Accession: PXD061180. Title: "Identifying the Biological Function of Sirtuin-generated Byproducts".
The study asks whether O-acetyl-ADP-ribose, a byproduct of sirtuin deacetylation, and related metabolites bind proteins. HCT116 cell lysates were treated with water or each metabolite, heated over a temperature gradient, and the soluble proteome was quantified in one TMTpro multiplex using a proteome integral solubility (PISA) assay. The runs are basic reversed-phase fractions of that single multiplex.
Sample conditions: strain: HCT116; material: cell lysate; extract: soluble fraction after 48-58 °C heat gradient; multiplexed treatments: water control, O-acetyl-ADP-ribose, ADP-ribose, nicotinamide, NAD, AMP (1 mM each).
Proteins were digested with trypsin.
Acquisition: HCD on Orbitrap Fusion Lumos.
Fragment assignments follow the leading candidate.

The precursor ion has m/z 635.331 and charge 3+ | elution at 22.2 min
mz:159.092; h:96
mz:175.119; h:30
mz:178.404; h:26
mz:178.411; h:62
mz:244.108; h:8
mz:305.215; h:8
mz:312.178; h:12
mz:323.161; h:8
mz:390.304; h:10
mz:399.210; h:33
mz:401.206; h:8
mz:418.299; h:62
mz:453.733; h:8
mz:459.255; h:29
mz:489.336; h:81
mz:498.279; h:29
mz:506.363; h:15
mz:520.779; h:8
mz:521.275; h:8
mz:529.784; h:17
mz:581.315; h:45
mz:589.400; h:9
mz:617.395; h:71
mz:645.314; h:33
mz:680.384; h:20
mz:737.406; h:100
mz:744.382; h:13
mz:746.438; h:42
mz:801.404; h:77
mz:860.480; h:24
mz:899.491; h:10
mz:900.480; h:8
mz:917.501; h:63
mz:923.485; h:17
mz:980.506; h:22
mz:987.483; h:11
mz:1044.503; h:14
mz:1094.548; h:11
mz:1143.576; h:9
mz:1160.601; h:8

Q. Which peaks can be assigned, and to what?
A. [(175.119, "y(1) +R"), (312.178, "y(2) +H"), (399.210, "y(3) +S"), (498.279, "y(4) +V"), (645.314, "y(5) +M[Oxidation]"), (323.161, "y(5)²⁺"), (744.382, "y(6) +V"), (801.404, "y(7) +G"), (401.206, "y(7)²⁺"), (987.483, "y(8) +W"), (1044.503, "y(9) +G"), (418.299, "b(1) +[TMTpro]-L"), (489.336, "b(2) +A"), (617.395, "b(3) +Q"), (746.438, "b(4) +E"), (860.480, "b(5) +N"), (917.501, "b(6) +G"), (1160.601, "b(8) +WG"), (581.315, "y(5)-CH4SO"), (680.384, "y(6)-CH4SO"), (737.406, "y(7)-CH4SO"), (923.485, "y(8)-CH4SO"), (980.506, "y(9)-CH4SO"), (1094.548, "y(10)-CH4SO"), (899.491, "b(6)-H2O"), (900.480, "b(6)-NH3"), (1143.576, "b(8)-NH3"), (390.304, "a(1)"), (589.400, "a(3)"), (244.108, "GW internal"), (159.092, "immonium W"), (305.215, "tag ion")]

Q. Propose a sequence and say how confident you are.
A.
1. [TMTpro]-LAQENGWGVM[Oxidation]VSHR [0.99]